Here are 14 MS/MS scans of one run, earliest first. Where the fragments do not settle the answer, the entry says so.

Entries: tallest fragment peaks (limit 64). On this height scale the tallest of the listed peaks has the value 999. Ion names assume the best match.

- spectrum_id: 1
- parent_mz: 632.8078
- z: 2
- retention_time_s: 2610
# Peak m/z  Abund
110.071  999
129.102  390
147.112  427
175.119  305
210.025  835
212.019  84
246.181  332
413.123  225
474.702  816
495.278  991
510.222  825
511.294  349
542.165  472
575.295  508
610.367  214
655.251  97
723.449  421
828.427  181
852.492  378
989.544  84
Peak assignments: immonium H 110.07; y9 2+ 495.28; b9 2+ 510.22; b8 2+ 474.70; y10 2+ 575.30; b4 542.17; y1 147.11; y7 723.45; y1-H2O 129.10; y8 852.49; y5 511.29; y2 246.18; b3 413.12; y6 610.37; b5 655.25; y9 989.54
Leading candidate: DC[Carbamidomethyl]HEIVGHAVK
Est. probability: 0.99
Share of listed intensity explained: 84%
Neutral mass: 1263.601 Da
Residues the ladder does not order: G7-H8

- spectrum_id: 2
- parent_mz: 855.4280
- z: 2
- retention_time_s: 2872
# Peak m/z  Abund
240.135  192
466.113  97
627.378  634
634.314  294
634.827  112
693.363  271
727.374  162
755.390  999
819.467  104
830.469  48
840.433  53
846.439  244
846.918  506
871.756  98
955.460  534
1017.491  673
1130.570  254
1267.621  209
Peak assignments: y8 755.39; y10 1017.49; b9 955.46; prec-NH3 2+ 846.92; y12 2+ 634.31; b7 693.36; y11 1130.57; y12 1267.62; y14 2+ 727.37; b8 840.43
Leading candidate: AGQSVHLFDKGHGSGGR
Est. probability: 0.90
Share of listed intensity explained: 72%
Neutral mass: 1708.841 Da
Residues the ladder does not order: A1-Q3, S4-V5, K10-R17

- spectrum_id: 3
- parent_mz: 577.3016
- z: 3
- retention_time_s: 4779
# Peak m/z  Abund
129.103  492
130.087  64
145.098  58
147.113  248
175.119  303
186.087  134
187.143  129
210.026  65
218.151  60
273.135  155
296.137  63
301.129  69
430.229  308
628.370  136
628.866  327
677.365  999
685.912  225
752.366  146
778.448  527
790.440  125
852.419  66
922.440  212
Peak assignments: y6 677.37; y1-H2O 129.10; y1 147.11; b10-H2O 922.44; b8 752.37; y7 790.44; y1-NH3 130.09; b3 296.14; y2 218.15
Leading candidate: TGHIQTGGSTITMQVAK
Est. probability: 0.90
Share of listed intensity explained: 49%
Neutral mass: 1728.883 Da
Residues the ladder does not order: T1-H3, I4-G8, S9-T10, T12-V15

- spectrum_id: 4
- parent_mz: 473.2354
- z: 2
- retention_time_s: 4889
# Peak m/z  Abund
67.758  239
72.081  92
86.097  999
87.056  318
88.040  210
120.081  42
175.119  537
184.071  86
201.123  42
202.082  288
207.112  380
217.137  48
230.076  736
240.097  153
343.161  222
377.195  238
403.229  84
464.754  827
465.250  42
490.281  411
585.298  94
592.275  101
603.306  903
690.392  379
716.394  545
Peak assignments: immonium L/I 86.10; y5 603.31; b2 230.08; y6 716.39; y1 175.12; a1 87.06; a2 202.08; b3 343.16; immonium D 88.04; y5-H2O 585.30; y3 403.23
Leading candidate: NDLEALDR
Est. probability: 0.98
Share of listed intensity explained: 62%
Neutral mass: 944.456 Da
Residues the ladder does not order: N1-D2, E4-A5, L6-D7

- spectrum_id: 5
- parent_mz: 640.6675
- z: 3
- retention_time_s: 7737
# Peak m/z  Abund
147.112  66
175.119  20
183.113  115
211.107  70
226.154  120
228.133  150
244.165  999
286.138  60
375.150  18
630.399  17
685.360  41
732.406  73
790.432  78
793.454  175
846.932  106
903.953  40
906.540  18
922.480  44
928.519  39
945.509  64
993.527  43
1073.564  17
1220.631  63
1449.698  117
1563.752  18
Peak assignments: y2 244.17; b2 228.13; y2-H2O 226.15; y14 2+ 846.93; y12 2+ 732.41; b2-NH3 211.11; y1 147.11; internal EVG 286.14; y15 2+ 903.95; y8 928.52
Leading candidate: LNNDFQFIEVGRKDPK
Est. probability: 0.90
Share of listed intensity explained: 67%
Neutral mass: 1918.981 Da
Residues the ladder does not order: N3-D4, F5-I8, E9-D14

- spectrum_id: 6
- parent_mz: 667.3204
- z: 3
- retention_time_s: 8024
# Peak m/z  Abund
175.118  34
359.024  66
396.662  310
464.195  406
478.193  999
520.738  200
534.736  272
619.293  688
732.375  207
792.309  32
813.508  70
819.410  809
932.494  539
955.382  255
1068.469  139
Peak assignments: b8 2+ 478.19; y7 819.41; y5 619.29; y8 932.49; b7 2+ 396.66; b9 2+ 534.74; b8 955.38; y6 732.38; b9 1068.47; y1 175.12; b7 792.31
Leading candidate: TMHNHGNYIISLGNLC[Carbamidomethyl]R
Est. probability: 0.90
Share of listed intensity explained: 85%
Neutral mass: 1998.939 Da
Residues the ladder does not order: T1-N7, G13-C16

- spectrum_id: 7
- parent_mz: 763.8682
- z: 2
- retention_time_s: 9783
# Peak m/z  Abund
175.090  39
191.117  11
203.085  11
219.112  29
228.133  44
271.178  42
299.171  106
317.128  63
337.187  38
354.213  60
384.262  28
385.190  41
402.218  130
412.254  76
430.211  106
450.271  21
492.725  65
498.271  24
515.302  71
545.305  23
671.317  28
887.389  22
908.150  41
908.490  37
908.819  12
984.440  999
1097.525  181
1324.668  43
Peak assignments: y8 984.44; y9 1097.53; a5 402.22; b5 430.21; internal AGGL 299.17; y8 2+ 492.73; b4 317.13; internal GGL 228.13; a2 175.09; y5 671.32; y7 887.39; b2 203.09
Leading candidate: MAGGLLPSEGEFYR
Est. probability: 0.90
Share of listed intensity explained: 75%
Neutral mass: 1525.722 Da
Residues the ladder does not order: M1-A2, S8-E9, G10-R14

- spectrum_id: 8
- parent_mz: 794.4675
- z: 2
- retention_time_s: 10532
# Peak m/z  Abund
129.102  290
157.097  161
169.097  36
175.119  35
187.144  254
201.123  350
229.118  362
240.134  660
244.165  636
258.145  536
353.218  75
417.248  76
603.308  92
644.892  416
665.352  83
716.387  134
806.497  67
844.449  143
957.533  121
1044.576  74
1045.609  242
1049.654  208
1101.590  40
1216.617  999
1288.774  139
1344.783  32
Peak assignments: internal APA 240.13; y2 244.17; y12 2+ 644.89; b2 229.12; a2 201.12; y1-H2O 129.10; y9 1049.65; y12 1288.77; internal IAPA 353.22
Leading candidate: DIAPAAPVHFLVIPK
Est. probability: 0.90
Share of listed intensity explained: 50%
Neutral mass: 1586.920 Da
Residues the ladder does not order: D1-I2, P4-A6, P7-I13, P14-K15

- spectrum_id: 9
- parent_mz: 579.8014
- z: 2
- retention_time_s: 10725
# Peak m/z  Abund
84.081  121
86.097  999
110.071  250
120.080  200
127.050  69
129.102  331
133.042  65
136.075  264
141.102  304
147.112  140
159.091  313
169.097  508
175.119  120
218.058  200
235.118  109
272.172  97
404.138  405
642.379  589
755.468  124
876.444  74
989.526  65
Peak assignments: immonium L/I 86.10; y6 642.38; b3 404.14; y1-H2O 129.10; immonium W 159.09; b2 218.06; y1 147.11; y7 755.47; immonium K-NH3 84.08; a1 133.04
Leading candidate: C[Carbamidomethyl]GWLPVDLAK
Est. probability: 0.45
Could also be: C[Carbamidomethyl]GWLPVDIAK, probability 0.45
Neutral mass: 1157.588 Da

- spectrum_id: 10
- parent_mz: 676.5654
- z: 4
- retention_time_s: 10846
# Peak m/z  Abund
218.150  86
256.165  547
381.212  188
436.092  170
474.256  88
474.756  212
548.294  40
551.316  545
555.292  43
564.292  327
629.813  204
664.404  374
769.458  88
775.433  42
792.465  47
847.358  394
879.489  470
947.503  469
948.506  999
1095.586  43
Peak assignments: y5 551.32; y8 879.49; b14 2+ 847.36; y6 664.40; b10 2+ 564.29; b11 2+ 629.81; y3 381.21; internal C[Carbamidomethyl]C[Carbamidomethyl]D 436.09; y2 218.15; y7 792.47; b10-H2O 2+ 555.29; y7-NH3 775.43
Leading candidate: GLDKTHNFTLMC[Carbamidomethyl]C[Carbamidomethyl]DMSQLGLYAK
Est. probability: 0.90
Share of listed intensity explained: 54%
Neutral mass: 2702.232 Da
Residues the ladder does not order: G1-L10, C12-D14, G19-L20, A22-K23

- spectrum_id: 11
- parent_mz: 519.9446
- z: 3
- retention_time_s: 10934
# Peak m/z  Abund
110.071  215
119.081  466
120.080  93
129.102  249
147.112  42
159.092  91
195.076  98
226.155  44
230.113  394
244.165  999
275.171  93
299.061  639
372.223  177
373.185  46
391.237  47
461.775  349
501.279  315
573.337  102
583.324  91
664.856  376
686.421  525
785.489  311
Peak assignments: y6 686.42; b2 230.11; y11 2+ 664.86; y8 2+ 461.78; y7 785.49; immonium H 110.07; y5 573.34; immonium W 159.09; y10 2+ 583.32
Leading candidate: TQYGWHVLEVLGR
Est. probability: 0.99
Share of listed intensity explained: 43%
Neutral mass: 1556.812 Da
Residues the ladder does not order: T1-Q2, G4-W5, E9-R13

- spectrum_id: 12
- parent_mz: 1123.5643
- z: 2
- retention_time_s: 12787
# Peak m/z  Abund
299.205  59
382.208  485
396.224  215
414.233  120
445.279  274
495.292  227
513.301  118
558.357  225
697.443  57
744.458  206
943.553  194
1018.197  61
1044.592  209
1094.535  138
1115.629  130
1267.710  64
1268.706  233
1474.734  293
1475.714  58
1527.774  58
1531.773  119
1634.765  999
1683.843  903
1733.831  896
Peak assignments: y15 1634.77; y16 1733.83; y14 1474.73; y4 445.28; b6-H2O 495.29; y5 558.36; b5-H2O 396.22; y10 1044.59; y7 744.46; y9 943.55; y11 1115.63; b5 414.23; b6 513.30
Leading candidate: VGGLSVVC[Carbamidomethyl]DDEATAQSVLGQLK
Est. probability: 0.90
Share of listed intensity explained: 65%
Neutral mass: 2245.114 Da
Residues the ladder does not order: V1-S5, D9-E11, A14-Q15, S16-V17, G19-K22

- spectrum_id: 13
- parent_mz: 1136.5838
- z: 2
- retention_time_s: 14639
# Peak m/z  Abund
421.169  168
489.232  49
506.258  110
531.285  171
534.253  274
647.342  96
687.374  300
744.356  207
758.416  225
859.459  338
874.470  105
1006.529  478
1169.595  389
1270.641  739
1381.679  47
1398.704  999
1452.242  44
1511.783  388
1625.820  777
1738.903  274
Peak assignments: y12 1398.70; y14 1625.82; y11 1270.64; y9 1006.53; y10 1169.60; y13 1511.78; y8 859.46; y6 687.37; b5 534.25; y15 1738.90; y7 758.42; b7-NH3 744.36; y4 531.29; b4 421.17; a5 506.26; b8 874.47; b6 647.34; y12-NH3 1381.68
Leading candidate: AGYELLNLQTYFTAGVQEVR
Est. probability: 0.99
Share of listed intensity explained: 98%
Neutral mass: 2271.153 Da
Residues the ladder does not order: A1-E4, G15-V16, Q17-R20

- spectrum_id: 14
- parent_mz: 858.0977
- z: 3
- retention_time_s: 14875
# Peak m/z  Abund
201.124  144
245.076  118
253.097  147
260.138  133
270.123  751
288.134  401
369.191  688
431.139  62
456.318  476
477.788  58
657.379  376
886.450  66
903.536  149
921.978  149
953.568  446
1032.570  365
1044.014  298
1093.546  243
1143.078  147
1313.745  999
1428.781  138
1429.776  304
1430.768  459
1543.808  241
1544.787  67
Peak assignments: y11 1313.75; b2-H2O 270.12; b3-H2O 369.19; b2 288.13; y11 2+ 657.38; y8 1032.57; y18 2+ 1044.01; y19 2+ 1093.55; y13 1543.81; y16 2+ 921.98; y7 903.54; y20 2+ 1143.08; internal TV 201.12; y12 1428.78; a2 260.14; internal DE 245.08; y15 2+ 886.45; internal DEAD 431.14
Leading candidate: WTVVDEADLDDPAIETWLDKIK
Est. probability: 0.90
Share of listed intensity explained: 74%
Neutral mass: 2571.271 Da
Residues the ladder does not order: W1-T2, D5-E6, D8-L9, P12-I14, T16-K22

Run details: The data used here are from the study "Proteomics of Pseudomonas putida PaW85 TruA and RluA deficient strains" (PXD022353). organism=Pseudomonas putida KT2440. Experimental condition: strain: PaW85 (KT2440 isogenic); material: whole cells; genotype: wild type; medium: M9 glucose + casamino acids; time: mid-log phase. For digestion, trypsin was used. The mass spectrometer was LTQ Orbitrap XL.